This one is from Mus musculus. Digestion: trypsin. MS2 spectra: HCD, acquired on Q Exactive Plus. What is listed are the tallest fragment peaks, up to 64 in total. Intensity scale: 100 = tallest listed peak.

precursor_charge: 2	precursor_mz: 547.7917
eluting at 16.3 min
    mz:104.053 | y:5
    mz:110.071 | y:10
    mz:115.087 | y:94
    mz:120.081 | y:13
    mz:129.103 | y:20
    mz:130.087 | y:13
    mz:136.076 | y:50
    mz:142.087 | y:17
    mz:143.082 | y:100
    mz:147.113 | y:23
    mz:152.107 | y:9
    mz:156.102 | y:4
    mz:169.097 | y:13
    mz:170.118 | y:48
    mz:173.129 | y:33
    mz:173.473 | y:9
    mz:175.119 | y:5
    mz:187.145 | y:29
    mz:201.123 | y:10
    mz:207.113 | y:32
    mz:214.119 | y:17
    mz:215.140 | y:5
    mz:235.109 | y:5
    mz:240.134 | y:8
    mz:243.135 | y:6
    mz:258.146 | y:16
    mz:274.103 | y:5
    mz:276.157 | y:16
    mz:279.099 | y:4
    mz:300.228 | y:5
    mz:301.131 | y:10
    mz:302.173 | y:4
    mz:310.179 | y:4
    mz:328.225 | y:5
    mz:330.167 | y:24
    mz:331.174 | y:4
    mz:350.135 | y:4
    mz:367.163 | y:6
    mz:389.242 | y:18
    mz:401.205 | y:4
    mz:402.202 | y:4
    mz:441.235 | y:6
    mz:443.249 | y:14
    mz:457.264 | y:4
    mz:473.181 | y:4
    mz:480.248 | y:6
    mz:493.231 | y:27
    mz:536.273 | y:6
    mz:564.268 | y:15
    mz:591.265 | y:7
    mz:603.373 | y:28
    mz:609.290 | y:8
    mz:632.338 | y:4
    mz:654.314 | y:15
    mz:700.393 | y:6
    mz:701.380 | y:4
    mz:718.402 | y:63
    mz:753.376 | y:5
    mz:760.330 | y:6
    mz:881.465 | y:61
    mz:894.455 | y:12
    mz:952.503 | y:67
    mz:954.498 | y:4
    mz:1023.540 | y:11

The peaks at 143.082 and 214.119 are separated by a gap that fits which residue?
The peaks are 71.037 apart, matching alanine (A) with residue mass 71.037.

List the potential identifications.
AAAYDK[+86.0368]LEK - highly likely, 90%

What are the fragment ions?
115.09 (a2), 129.10 (y1-H2O), 130.09 (y1-NH3), 136.08 (immonium Y), 143.08 (b2), 147.11 (y1), 207.11 (int AY-CO), 214.12 (b3), 215.14 (int LE-CO), 235.11 (int AY), 243.14 (int LE), 258.15 (y2-H2O), 276.16 (y2), 279.10 (int YD), 300.23 (int K[+86.0368]L-CO), 302.17 (int DK[+86.0368]-CO), 328.23 (int K[+86.0368]L), 330.17 (int DK[+86.0368]), 350.14 (int AYD), 389.24 (y3), 441.24 (y6++), 443.25 (int DK[+86.0368]L), 457.26 (int K[+86.0368]LE), 493.23 (int YDK[+86.0368]), 564.27 (int AYDK[+86.0368]), 603.37 (y4), 700.39 (y5-H2O), 701.38 (y5-NH3), 718.40 (y5), 881.47 (y6), 952.50 (y7), 1023.54 (y8)

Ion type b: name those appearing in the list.
b2 and b3.